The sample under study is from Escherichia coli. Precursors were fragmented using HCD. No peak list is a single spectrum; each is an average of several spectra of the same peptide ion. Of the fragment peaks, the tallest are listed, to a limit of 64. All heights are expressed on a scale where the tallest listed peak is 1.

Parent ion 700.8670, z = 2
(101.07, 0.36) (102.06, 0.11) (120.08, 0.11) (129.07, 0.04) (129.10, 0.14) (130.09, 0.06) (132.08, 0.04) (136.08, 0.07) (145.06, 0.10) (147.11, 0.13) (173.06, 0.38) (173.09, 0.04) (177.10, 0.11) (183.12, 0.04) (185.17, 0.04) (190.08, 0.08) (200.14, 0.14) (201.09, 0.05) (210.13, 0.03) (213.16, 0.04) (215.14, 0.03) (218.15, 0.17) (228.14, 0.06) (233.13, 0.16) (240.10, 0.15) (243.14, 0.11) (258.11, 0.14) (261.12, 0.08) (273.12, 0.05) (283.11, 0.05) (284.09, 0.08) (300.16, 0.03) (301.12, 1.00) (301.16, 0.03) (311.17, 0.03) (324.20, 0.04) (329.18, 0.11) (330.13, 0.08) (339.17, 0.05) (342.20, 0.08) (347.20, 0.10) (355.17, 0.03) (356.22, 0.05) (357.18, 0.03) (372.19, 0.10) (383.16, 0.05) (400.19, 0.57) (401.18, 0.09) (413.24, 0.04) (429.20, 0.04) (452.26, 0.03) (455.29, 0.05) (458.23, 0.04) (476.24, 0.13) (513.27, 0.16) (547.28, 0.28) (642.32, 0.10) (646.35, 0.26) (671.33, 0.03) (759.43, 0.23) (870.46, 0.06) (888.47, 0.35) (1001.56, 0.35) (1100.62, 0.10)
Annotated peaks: immonium Q at 101.07 | immonium E at 102.06 | y1-18 at 129.10 | y1-17 at 130.09 | a1 at 145.06 | y1 at 147.11 | b1 at 173.06 | internal AE-28 at 173.09 | internal VL-28 at 185.17 | y2-18 at 200.14 | internal AE at 201.09 | internal VL at 213.16 | internal LE-28 at 215.14 | y2 at 218.15 | internal QV at 228.14 | internal LE at 243.14 | a2 at 273.12 | b2-18 at 283.11 | b2-17 at 284.09 | internal VAE at 300.16 | b2 at 301.12 | internal VLE-18 at 324.20 | y3-18 at 329.18 | internal AEE at 330.13 | internal VLE at 342.20 | y3 at 347.20 | internal LEI at 356.22 | a3 at 372.19 | b3-17 at 383.16 | b3 at 400.19 | b3 isotope at 401.18 | internal EIVA at 413.24 | internal VAEE at 429.20 | internal VLEI at 455.29 | y4-18 at 458.23 | y4 at 476.24 | b4 at 513.27 | y5 at 547.28 | b5 at 642.32 | y6 at 646.35 | y7 at 759.43 | y8-18 at 870.46 | y8 at 888.47 | y9 at 1001.56 | y10 at 1100.62
ID: [+43.0058]-EQVLEIVAEEAK (confident, 99%)
Chemical formula: C60H101N15O23 | From protein: N-acetylneuraminate lyase (nanA, P0A6L4) | Protein positions: 60-71 | Organism: Escherichia coli | Order not shown by the fragments: none